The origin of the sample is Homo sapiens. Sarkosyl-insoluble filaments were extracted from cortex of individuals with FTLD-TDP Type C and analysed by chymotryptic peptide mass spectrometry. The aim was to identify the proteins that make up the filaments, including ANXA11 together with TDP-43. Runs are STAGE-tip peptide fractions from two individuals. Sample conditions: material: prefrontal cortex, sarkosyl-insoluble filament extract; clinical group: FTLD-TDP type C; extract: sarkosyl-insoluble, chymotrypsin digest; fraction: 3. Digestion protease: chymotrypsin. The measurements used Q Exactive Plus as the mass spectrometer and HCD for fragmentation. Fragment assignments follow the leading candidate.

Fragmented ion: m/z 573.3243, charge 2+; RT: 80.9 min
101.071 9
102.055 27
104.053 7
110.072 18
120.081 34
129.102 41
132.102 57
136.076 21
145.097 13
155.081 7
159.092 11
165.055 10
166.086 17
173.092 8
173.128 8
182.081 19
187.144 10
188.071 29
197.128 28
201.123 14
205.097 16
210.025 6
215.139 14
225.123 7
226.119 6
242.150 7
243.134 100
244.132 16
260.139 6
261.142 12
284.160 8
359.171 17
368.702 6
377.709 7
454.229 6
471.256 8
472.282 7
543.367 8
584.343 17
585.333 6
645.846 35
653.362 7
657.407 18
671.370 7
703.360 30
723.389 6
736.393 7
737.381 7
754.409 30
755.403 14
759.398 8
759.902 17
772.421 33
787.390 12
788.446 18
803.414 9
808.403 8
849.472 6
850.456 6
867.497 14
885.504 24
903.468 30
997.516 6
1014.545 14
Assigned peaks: 243.134 y2-18 | 132.102 y1 | 772.421 b7 | 754.409 b7-18 | 102.055 immonium E | 885.504 b8 | 584.343 b5 | 244.132 b2 | 867.497 b8-18 | 1014.545 b9 | 755.403 b7-17 | 261.142 y2 | 101.071 immonium Q | 471.256 b4 | 284.160 b5-17^2+ | 671.370 b6 | 377.709 b7-18^2+ | 653.362 b6-18 | 226.119 b2-18 | 454.229 b4-17 | 997.516 b9-17
Peptide call: KDVQLSTIEL - 0.99
PTMs: none; Theoretical neutral mass: 1144.6340 Da; Bonds covered: 7 of 9; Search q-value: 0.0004; From protein: Acylglycerol kinase, mitochondrial (AGK, Q53H12); Residues: 304-313; Organism: Homo sapiens; Neutral mass: 1144.634 Da